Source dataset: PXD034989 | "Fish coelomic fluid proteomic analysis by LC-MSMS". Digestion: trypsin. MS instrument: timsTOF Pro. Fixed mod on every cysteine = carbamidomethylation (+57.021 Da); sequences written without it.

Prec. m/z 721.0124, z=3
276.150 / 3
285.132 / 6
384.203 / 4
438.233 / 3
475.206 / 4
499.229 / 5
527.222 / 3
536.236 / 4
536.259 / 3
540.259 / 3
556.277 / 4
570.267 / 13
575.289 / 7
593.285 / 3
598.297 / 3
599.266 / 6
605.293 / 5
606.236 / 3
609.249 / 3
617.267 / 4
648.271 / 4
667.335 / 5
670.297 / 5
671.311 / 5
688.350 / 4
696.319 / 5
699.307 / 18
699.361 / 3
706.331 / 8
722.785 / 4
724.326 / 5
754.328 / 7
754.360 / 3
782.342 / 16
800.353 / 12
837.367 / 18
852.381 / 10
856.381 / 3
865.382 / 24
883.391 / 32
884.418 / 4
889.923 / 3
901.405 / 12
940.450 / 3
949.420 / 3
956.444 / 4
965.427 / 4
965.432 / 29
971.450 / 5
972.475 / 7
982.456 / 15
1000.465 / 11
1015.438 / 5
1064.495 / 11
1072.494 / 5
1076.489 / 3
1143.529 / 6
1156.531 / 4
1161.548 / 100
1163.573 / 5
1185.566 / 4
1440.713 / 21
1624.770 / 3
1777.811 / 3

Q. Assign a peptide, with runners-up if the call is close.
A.
1) FHVDAETTVPVQMMHQYK [99%]

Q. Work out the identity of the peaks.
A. 285.132: b2+, 384.203: b3+, 438.233: y3+, 499.229: b4+, 540.259: b10-H2O++, 570.267: b5+, 575.289: y4+, 671.311: a6+, 699.307: b6+, 706.331: y5+, 724.326: int(PVQMMH), 782.342: b7-H2O+, 800.353: b7+, 837.367: y6+, 883.391: b8-H2O+, 901.405: b8+, 965.432: y7+, 972.475: a9+, 982.456: b9-H2O+, 1000.465: b9+, 1064.495: y8+, 1161.548: y9+, 1777.811: y15+

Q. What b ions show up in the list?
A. b2, b3, b4, b5, b6, b7, b8 and b9.

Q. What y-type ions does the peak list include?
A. y3, y4, y5, y6, y7, y8, y9 and y15.